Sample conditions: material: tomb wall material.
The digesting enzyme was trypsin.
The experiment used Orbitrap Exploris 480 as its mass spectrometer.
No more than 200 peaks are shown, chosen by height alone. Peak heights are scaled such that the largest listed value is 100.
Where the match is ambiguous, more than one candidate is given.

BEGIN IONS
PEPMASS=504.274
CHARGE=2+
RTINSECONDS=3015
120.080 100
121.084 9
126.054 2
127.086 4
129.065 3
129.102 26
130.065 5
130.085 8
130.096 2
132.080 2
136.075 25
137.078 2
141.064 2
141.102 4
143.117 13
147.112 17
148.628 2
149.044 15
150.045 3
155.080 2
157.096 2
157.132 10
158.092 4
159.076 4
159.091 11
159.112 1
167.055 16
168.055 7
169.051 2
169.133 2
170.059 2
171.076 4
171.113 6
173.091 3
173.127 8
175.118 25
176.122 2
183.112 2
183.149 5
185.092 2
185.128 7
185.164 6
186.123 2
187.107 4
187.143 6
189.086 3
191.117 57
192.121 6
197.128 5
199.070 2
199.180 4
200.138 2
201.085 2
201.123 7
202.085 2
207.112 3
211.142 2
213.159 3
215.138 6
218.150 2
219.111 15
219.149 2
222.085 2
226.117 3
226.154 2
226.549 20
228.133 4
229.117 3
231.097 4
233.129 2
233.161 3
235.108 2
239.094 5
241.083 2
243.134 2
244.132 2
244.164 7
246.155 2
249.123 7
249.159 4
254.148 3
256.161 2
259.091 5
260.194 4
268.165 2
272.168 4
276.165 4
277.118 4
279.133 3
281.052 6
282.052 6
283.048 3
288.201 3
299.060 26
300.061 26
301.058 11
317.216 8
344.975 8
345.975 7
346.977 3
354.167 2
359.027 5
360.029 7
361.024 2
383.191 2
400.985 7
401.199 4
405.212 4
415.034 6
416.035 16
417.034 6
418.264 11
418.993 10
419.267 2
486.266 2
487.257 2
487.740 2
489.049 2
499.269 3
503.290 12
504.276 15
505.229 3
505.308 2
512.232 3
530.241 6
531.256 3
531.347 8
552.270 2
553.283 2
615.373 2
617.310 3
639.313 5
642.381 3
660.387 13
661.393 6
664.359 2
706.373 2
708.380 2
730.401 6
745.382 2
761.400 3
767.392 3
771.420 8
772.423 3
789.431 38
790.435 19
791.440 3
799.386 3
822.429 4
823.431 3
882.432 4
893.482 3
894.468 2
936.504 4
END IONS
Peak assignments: 120.080 -> imm(F); 121.084 -> imm(F) 13C; 129.102 -> y1-H2O; 130.085 -> y1-NH3; 147.112 -> y1; 191.117 -> a2; 192.121 -> a2 13C; 201.123 -> y4-NH3^2+; 219.111 -> b2; 260.194 -> y2; 317.216 -> y3; 401.199 -> int. EITG; 418.264 -> y4; 419.267 -> y4 13C; 531.347 -> y5; 642.381 -> y6-H2O; 660.387 -> y6; 661.393 -> y6 13C; 771.420 -> y7-H2O; 772.423 -> y7-H2O 13C; 789.431 -> y7; 790.435 -> y7 13C; 791.440 -> y7 13C2; 936.504 -> y8
Ranking:
* AFEEITGIK (prob. 0.99)
Modified residues: none | Molecular formula: C46H74N10O15 | Share of listed intensity explained: 37% | Cleavages seen: 8 of 8 | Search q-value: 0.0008 | Neutral mass: 1006.533 Da | Order not fixed by the main ion series: none